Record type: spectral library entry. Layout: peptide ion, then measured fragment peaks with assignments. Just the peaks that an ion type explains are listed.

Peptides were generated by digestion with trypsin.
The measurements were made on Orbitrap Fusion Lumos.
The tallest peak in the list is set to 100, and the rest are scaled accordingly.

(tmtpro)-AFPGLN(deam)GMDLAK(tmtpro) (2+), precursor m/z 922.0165
1467.785|11 y11,1449.782|3 y11-H2O,1392.714|8 b11,1320.715|65 y10,
1302.708|7 y10-H2O,1223.666|10 y9,1208.594|16 b9,1166.634|8 y8,
1093.559|3 b8,1053.557|48 y7,1036.530|3 y7-NH3,1035.548|3 y7-H2O,
962.532|3 b7,938.530|72 y6,913.011|8 precursor-H2O^2+,905.504|35 b6,
881.508|7 y5,790.477|23 b5,762.484|13 a5,750.468|12 y4,
734.392|8 y11^2+,677.394|18 b4,660.861|17 y10^2+,635.441|35 y3,
620.372|3 b3,523.320|100 b2,522.358|26 y2,495.325|23 a2,
451.321|41 y1,383.191|7 int PGLN(deam),376.252|94 b1,348.256|18 a1,
305.215|17 tag ion
Estimated probability: 99%

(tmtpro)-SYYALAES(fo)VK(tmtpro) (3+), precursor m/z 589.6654
978.574|1 y6,973.531|5 b6,902.494|20 b5,874.498|2 a5,
865.493|9 y5,794.457|16 y4,789.410|100 b4,776.448|4 y4-H2O,
761.413|7 a4,718.373|52 b3,690.377|6 a3,665.416|20 y3,
647.406|8 y3-H2O,555.310|26 b2,550.388|14 y2,537.302|1 b2-H2O,
527.314|1 a2,451.320|53 y1,392.246|6 b1,316.114|2 int AES(fo),
305.214|4 tag ion,201.086|4 int AE,185.128|3 int AL,173.092|3 int AE-CO,
136.076|10 Imm-Y
Estimated probability: 90%

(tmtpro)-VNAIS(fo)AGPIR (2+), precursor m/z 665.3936
945.530|95 b7,926.502|100 y9,909.476|21 y9-NH3,888.512|19 b6,
817.475|26 b5,812.462|20 y8,741.422|16 y7,702.449|33 b4,
656.878|15 precursor-NH3^2+,628.341|20 y6,589.362|69 b3,561.362|18 a3,
518.325|44 b2,513.313|17 y5,442.276|26 y4,425.250|28 y4-NH3,
404.283|76 b1,385.255|15 y3,376.288|46 a1,368.229|57 y3-NH3,
305.214|49 tag ion,288.202|15 y2,175.118|65 y1
Estimated probability: 90%

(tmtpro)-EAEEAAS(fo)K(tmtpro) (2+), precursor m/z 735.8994
1037.542|50 y7,966.503|25 y6,905.455|74 b6,837.463|35 y5,
834.416|80 b5,819.458|8 y5-H2O,763.378|100 b4,726.894|15 precursor-H2O^2+,
708.419|60 y4,637.384|63 y3,634.337|70 b3,606.341|11 a3,
566.346|40 y2,548.336|11 y2-H2O,505.295|33 b2,451.319|33 y1,
434.257|93 b1,406.262|18 a1,305.214|35 tag ion
Estimated probability: 90%

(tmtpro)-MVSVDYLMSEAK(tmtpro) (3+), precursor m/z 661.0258
1112.594|8 b7,999.513|49 b6,869.475|9 y5,836.448|100 b5,
738.430|23 y4,721.426|9 b4,651.400|18 y3,622.354|12 b3,
535.323|17 b2,522.357|43 y2,451.319|76 y1,436.255|12 b1,
305.214|18 tag ion,302.134|6 int SVD,136.075|39 Imm-Y
Estimated probability: 99%